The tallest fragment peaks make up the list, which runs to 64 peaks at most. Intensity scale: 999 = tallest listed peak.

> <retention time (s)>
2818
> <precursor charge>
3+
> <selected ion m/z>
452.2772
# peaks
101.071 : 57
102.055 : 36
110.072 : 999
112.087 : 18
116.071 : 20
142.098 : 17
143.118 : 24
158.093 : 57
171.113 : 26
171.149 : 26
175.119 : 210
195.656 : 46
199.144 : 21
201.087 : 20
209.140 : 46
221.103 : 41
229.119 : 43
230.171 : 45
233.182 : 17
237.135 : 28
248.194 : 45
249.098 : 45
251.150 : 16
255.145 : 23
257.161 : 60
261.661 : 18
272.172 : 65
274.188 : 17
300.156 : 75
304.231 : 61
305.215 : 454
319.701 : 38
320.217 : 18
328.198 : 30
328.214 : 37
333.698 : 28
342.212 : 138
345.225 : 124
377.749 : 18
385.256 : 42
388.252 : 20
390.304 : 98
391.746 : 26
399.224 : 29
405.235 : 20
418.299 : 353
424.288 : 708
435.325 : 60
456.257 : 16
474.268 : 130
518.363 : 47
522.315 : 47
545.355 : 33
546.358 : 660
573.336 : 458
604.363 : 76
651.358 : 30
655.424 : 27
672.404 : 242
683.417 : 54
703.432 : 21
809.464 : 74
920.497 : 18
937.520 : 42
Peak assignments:
- y1, 175.119
- y2, 274.188
- y3, 345.225
- y4, 474.268
- y5, 573.336
- y6, 672.404
- y7, 809.464
- y7++, 405.235
- y8, 937.520
- b1, 418.299
- b2, 546.358
- b3, 683.417
- b3++, 342.212
- b4++, 391.746
- y1-NH3, 158.093
- y2-NH3, 257.161
- y3-NH3, 328.198
- y4-H2O, 456.257
- y8-NH3, 920.497
- b3-NH3++, 333.698
- a1, 390.304
- a2, 518.363
- a3, 655.424
- AV-CO internal, 143.118
- AV internal, 171.113
- VV-CO internal, 171.149
- VV internal, 199.144
- EA internal, 201.087
- HV-CO internal, 209.140
- VE internal, 229.119
- HV internal, 237.135
- VEA internal, 300.156
- VVEA internal, 399.224
- Imm-Q, 101.071
- Imm-E, 102.055
- Imm-H, 110.072
- Imm-R-NH3, 112.087
- whole tag, 305.215
Best match: [+304.2071]-IQHVVEAVR
Reliability: 0.99
Mods: a TMTpro tag on the N-terminus
Formula: C54[13C]7H104N16[15N]2O16
Monoisotopic mass: 1353.8053 Da
Mass error: +3.3 ppm
Bond coverage: 8 of 8
Source protein: Golgin subfamily B member 1 (GOLGB1, Q14789)
Location: 1632-1640
Taxon: Homo sapiens
Likely also present: [+304.2071]-IEGVEHLPR, charge 3, m/z 451.93; its peaks: y2 272.172, y3 385.256, y4 522.315, b3 604.363, y5 651.358, b4 703.432

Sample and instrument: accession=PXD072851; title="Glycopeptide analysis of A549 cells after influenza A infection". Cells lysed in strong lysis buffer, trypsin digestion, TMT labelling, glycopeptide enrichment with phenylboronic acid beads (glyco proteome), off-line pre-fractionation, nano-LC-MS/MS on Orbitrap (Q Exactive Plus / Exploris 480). The sample: organism: Homo sapiens; influenza A virus; strain: A549; material: cells; fraction: F13. The digesting enzyme was trypsin. Fragmentation by HCD.